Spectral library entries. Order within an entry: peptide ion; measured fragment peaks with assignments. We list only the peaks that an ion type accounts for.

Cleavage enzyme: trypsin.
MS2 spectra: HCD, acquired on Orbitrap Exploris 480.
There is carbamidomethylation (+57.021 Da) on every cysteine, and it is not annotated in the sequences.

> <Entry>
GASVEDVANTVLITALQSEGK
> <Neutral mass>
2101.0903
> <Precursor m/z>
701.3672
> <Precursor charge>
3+
         No.      peak_mz       Height   annotation
           1      833.431         1.00           y8
           2      946.515         0.57           y9
           3     1059.598         0.56          y10
           4      661.347         0.51           y6
           5      732.386         0.50           y7
           6      420.207         0.44           y4
           7      216.097         0.32           b3
           8      198.086         0.28       b3-H2O
           9      548.265         0.27           y5
          10      297.154         0.26       b4-H2O
          11      129.101         0.25       y1-H2O
          12      204.133         0.23           y2
          13      531.237         0.22       y5-NH3
          14      315.165         0.21           b4
          15      129.065         0.21           b2
          16      926.411         0.17      b10-H2O
          17      199.180         0.17    int LI-CO
          18      944.424         0.17          b10
          19      187.107         0.16       y2-NH3
          20      197.128         0.15   int IT-H2O
          21      242.148         0.14       int LQ
          22      215.138         0.13       int IT
          23      711.326         0.13       b8-H2O
          24      530.251         0.13       y5-H2O
          25      245.077         0.13       int ED
          26      147.112         0.12           y1
          27      173.090         0.11       int TA
          28     1026.473         0.11      b11-NH3
          29      130.084         0.11       y1-NH3
          30      729.331         0.11           b8
          31      173.126         0.10    int TV-CO
          32      185.126         0.10       int AL
          33      227.172         0.09       int LI
          34      201.120         0.09       int TV
          35      344.140         0.09      int VED
Match probability: 0.99

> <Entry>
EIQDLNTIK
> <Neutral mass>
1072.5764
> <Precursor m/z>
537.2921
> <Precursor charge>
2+
         No.      peak_mz       Height   annotation
           1      215.138         1.00           a2
           2      703.394         0.46           y6
           3      814.426         0.35       y7-NH3
           4      831.451         0.34           y7
           5      475.285         0.26           y4
           6      147.112         0.26           y1
           7      588.368         0.25           y5
           8      407.225         0.23     y7-H2O++
           9      225.122         0.18       b2-H2O
          10      260.195         0.15           y2
          11      361.242         0.15           y3
          12      244.092         0.15       int QD
          13      353.179         0.14       b3-H2O
          14      129.101         0.13       y1-H2O
          15      130.085         0.13       y1-NH3
          16      444.206         0.09     int DLNT
          17      468.203         0.09       b4-H2O
          18      458.260         0.09       y4-NH3
          19      813.437         0.09       y7-H2O
          20      216.097         0.07       int NT
          21      243.132         0.07           b2
          22      311.169         0.07  int LNT-H2O
          23      329.179         0.06      int LNT
          24      198.087         0.06   int NT-H2O
          25      242.149         0.05       int IQ
          26      357.177         0.05      int IQD
          27      343.160         0.05      int DLN
          28      686.367         0.04       y6-NH3
          29      457.276         0.04       y4-H2O
          30      201.122         0.03    int DL-CO
          31      228.134         0.03       int LN
          32      571.345         0.02       y5-NH3
          33      229.117         0.02       int DL
          34      570.358         0.02       y5-H2O
          35      471.217         0.02     int QDLN
Match probability: 0.99

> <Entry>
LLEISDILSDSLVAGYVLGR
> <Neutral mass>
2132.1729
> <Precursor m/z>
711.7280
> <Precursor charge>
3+
         No.      peak_mz       Height   annotation
           1      735.411         1.00           y7
           2      664.374         0.89           y6
           3      834.478         0.51           y8
           4      199.179         0.31           a2
           5      784.441         0.27           b7
           6      227.174         0.27           b2
           7      671.358         0.21           b6
           8      356.216         0.20           b3
           9      607.352         0.16           y5
          10      232.139         0.16           y2
          11      444.291         0.14           y4
          12      345.223         0.13           y3
          13      136.075         0.11   Y immonium
          14      897.523         0.10           b8
          15     1168.602         0.10      b11-H2O
          16      316.148         0.09      int ISD
          17     1236.649         0.09          y12
          18      175.118         0.08           y1
          19      429.232         0.08     int ISDI
          20      653.348         0.08       b6-H2O
          21      947.563         0.07           y9
          22     1186.620         0.06          b11
          23      469.300         0.06           b4
          24      243.132         0.05       int LE
          25      320.159         0.05      int GYV
          26      143.117         0.05    int VA-CO
          27      171.111         0.05       int VA
          28      445.192         0.05     int EISD
          29     1149.620         0.04          y11
          30      766.430         0.04       b7-H2O
          31      292.128         0.04      int AGY
          32      756.443         0.04           a7
          33      203.065         0.04       int SD
          34      201.122         0.04       int IS
          35     1034.597         0.04          y10
          36      391.195         0.04     int VAGY
          37      298.138         0.03  int ISD-H2O
          38      158.092         0.03       y1-NH3
          39      984.556         0.03           b9
          40      221.092         0.03       int GY
          41      441.305         0.03           a4
          42      403.182         0.03     int LSDS
          43      215.138         0.03    int LE-CO
          44     1099.576         0.03          b10
Match probability: 0.99

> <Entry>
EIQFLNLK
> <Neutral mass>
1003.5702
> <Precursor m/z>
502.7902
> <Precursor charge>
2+
         No.      peak_mz       Height   annotation
           1      215.137         1.00           a2
           2      120.080         0.71   F immonium
           3      634.387         0.46           y5
           4      147.112         0.46           y1
           5      374.238         0.37           y3
           6      129.101         0.35       y1-H2O
           7      353.180         0.35       b3-H2O
           8      745.422         0.34       y6-NH3
           9      260.195         0.32           y2
          10      487.321         0.29           y4
          11      228.133         0.28       int LN
          12      762.448         0.27           y6
          13      225.121         0.22       b2-H2O
          14      233.164         0.19    int FL-CO
          15      130.086         0.18       y1-NH3
          16      261.158         0.16       int FL
          17      357.211         0.14       y3-NH3
          18      243.133         0.13           b2
          19      200.138         0.12    int LN-CO
          20      242.149         0.11       int IQ
          21      248.139         0.08    int QF-CO
          22      242.184         0.06       y2-H2O
          23      341.216         0.05      int LNL
          24      276.131         0.05       int QF
          25      389.217         0.05      int IQF
          26      875.521         0.04           y7
Match probability: 0.99

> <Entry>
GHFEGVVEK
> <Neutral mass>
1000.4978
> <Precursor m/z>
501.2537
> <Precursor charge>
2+
         No.      peak_mz       Height   annotation
           1      195.087         1.00           b2
           2      129.101         0.46       y1-H2O
           3      167.092         0.43           a2
           4      147.112         0.38           y1
           5      807.420         0.35           y7
           6      627.285         0.31           b6
           7      258.143         0.28       y2-H2O
           8      130.085         0.27       y1-NH3
           9      276.154         0.19           y2
          10      342.154         0.19           b3
          11      375.222         0.19           y3
          12      110.071         0.17   H immonium
          13      660.352         0.12           y6
          14      531.309         0.12           y5
          15      334.137         0.11      int FEG
          16      433.206         0.11     int FEGV
          17      528.216         0.10           b5
          18      599.289         0.10           a6
          19      286.138         0.09      int EGV
          20      726.354         0.08           b7
          21      472.742         0.07         y8++
          22      277.117         0.07       int FE
          23      471.193         0.06           b4
          24      120.080         0.05   F immonium
          25      324.142         0.05       b3-H2O
          26      229.116         0.04       int VE
          27      385.205         0.04     int EGVV
          28      642.345         0.03       y6-H2O
          29      698.355         0.03           a7
          30      285.133         0.03       int HF
          31      201.123         0.03    int VE-CO
          32      187.071         0.02       int EG
Match probability: 0.99

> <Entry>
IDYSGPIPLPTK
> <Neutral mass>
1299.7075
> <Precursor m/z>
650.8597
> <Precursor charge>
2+
         No.      peak_mz       Height   annotation
           1      136.075         1.00   Y immonium
           2      345.211         0.94           y3
           3      555.346         0.94           y5
           4      229.117         0.43           b2
           5      909.535         0.33           y9
           6      822.504         0.33           y8
           7      201.122         0.26           a2
           8      251.101         0.20       int YS
           9     1187.620         0.18          y11
          10      765.478         0.17           y7
          11     1072.599         0.16          y10
          12      183.148         0.14    int PI-CO
          13      327.199         0.14       y3-H2O
          14      147.112         0.14           y1
          15      129.102         0.12       y1-H2O
          16      211.144         0.12       int PI
          17      223.107         0.11    int YS-CO
          18      199.107         0.10       int PT
          19      392.181         0.06           b3
          20      248.160         0.06           y2
          21      537.336         0.06       y5-H2O
          22      458.296         0.05           y4
          23      268.164         0.05      int GPI
          24      374.239         0.05     y7-H2O++
          25      171.111         0.05    int PT-CO
          26      130.085         0.04       y1-NH3
          27      155.081         0.04       int GP
          28      409.242         0.04     int PLPT
          29      279.095         0.04       int DY
Match probability: 0.99